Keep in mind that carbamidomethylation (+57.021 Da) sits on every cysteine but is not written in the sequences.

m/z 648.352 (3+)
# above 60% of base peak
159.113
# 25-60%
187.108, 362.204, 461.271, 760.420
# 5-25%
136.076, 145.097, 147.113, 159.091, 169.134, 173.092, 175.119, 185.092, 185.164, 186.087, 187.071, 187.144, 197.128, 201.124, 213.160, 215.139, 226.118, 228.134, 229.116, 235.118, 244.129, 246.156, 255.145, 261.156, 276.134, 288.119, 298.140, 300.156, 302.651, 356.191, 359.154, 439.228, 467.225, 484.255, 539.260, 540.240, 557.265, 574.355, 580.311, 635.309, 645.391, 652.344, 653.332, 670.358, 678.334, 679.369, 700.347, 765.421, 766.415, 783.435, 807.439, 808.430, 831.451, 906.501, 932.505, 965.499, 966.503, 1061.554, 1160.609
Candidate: SVGAGANLLVETADAIVTNK, probability 99%
Mods: none
Monoisotopic mass: 1942.0371 Da
Matched intensity: 68%
From protein: Huntingtin interacting protein 1 (EmuJ_000728100, A0A068Y8Z2)
Position in protein: 767-786
Residues whose order the peaks leave open: S1-V2, A4-N7
Fragment annotation: 147.113: y1 | 261.156: y2 | 362.204: y3 | 461.271: y4 | 574.355: y5 | 645.391: y6 | 760.420: y7 | 831.451: y8 | 932.505: y9 | 1061.554: y10 | 1160.609: y11 | 187.108: b2 | 244.129: b3 | 557.265: b7 | 670.358: b8 | 783.435: b9 | 173.092: y3-NH3^2 | 226.118: b3-H2O | 539.260: b7-H2O | 540.240: b7-NH3 | 652.344: b8-H2O | 653.332: b8-NH3 | 765.421: b9-H2O | 766.415: b9-NH3 | 159.113: a2 | 185.164: internal LV-CO | 186.087: internal AN | 187.071: internal AD | 201.124: internal VT | 213.160: internal LV | 228.134: internal NL | 229.116: internal VE | 288.119: internal TAD | 300.156: internal DAI | 356.191: internal GANL | 359.154: internal TADA

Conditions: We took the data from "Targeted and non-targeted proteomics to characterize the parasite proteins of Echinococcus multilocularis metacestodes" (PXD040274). The sample analysed here came from Echinococcus multilocularis. Recorded for this sample: material: metacestode vesicle tissue; method: nanoLC C18, Q Exactive, data-dependent label-free. Protein digestion was performed with trypsin. Peptide fragmentation: HCD.